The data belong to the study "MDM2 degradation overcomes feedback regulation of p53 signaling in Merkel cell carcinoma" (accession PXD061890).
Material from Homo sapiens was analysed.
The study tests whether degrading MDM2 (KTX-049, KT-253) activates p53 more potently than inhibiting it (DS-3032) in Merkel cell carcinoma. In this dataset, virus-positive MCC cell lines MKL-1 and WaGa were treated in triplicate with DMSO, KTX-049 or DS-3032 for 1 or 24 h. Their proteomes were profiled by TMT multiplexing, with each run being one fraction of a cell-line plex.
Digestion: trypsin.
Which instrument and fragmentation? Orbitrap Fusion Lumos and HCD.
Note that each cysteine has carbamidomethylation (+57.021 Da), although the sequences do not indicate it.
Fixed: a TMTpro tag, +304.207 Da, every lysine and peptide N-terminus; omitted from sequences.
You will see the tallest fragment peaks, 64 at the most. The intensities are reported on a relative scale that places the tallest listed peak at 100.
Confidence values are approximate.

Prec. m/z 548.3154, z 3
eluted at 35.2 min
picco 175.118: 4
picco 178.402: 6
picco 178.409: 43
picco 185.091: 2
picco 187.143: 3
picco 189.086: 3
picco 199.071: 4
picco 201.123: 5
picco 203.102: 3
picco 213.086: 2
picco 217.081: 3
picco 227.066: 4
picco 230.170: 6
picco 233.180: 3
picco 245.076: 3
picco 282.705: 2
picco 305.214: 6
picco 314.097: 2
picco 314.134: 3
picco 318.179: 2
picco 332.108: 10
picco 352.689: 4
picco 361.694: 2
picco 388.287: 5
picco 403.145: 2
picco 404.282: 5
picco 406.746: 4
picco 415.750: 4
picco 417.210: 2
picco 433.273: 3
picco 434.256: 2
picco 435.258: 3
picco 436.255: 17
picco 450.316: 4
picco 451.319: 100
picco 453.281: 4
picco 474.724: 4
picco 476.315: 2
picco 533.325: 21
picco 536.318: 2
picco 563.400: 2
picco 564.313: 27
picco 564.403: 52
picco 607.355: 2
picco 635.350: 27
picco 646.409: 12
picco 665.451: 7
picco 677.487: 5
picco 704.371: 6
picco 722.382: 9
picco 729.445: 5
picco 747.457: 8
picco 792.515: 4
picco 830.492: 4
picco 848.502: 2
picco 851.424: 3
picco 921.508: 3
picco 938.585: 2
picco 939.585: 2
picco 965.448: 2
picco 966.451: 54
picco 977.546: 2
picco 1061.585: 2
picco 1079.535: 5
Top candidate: MQASEDLLK
Conf.: 99%
PTMs: only the fixed ones | Elemental formula: C59[13C]14H125N13[15N]4O22S | Error: -0.8 ppm | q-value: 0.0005 | Measured neutral mass: 1641.924 Da | Residues whose order the peaks leave open: none
Ion assignments: 451.319 is y1 | 564.403 is y2 | 282.705 is y2++ | 677.487 is y3 | 792.515 is y4 | 436.255 is b1 | 564.313 is b2 | 635.350 is b3 | 722.382 is b4 | 851.424 is b5 | 966.451 is b6 | 1079.535 is b7 | 704.371 is b4-H2O | 536.318 is a2 | 607.355 is a3 | 189.086 is internal SE-CO | 199.071 is internal SE-H2O | 217.081 is internal SE | 227.066 is internal ED-H2O | 245.076 is internal ED | 314.097 is internal SED-H2O | 332.108 is internal SED | 403.145 is internal ASED | 305.214 is intact tag